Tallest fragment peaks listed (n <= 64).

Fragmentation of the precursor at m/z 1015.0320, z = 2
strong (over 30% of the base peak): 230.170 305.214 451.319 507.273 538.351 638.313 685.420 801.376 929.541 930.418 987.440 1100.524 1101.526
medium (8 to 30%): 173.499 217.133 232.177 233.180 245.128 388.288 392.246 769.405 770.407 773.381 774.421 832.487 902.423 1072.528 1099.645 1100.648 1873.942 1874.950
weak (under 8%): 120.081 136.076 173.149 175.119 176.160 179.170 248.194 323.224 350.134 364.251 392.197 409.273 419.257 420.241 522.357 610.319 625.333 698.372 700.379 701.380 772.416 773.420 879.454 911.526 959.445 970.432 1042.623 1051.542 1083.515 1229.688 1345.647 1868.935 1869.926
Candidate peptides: {"[TMTpro]-SDMYEGLPFFSK[TMTpro]": "almost certain, 99%"}
Monoisotopic mass: 2028.0523 Da
Precursor mass error: -1.4 ppm
Cleavages seen: 11 of 11
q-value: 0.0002
Identified fragments:
ion	m/z
immonium F	120.081
immonium Y	136.076
internal-PF-CO	217.133
internal-PF	245.128
intact tag	305.214
internal-YEG	350.134
a1	364.251
internal-PFF	392.197
b1	392.246
y1	451.319
b2	507.273
y2	538.351
a3	610.319
b3	638.313
y3	685.420
a4	773.381
b4	801.376
y4	832.487
a5	902.423
y5-H2O	911.526
y5	929.541
b5	930.418
a6	959.445
b6	987.440
y6	1042.623
a7	1072.528
y7	1099.645
b7	1100.524
y7 13C	1100.648
b7 13C	1101.526

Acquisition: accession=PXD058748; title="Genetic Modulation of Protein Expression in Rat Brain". The sample originates from Rattus norvegicus. Proteolysis was carried out with trypsin. The measurements used Orbitrap Fusion as the mass spectrometer and HCD for fragmentation.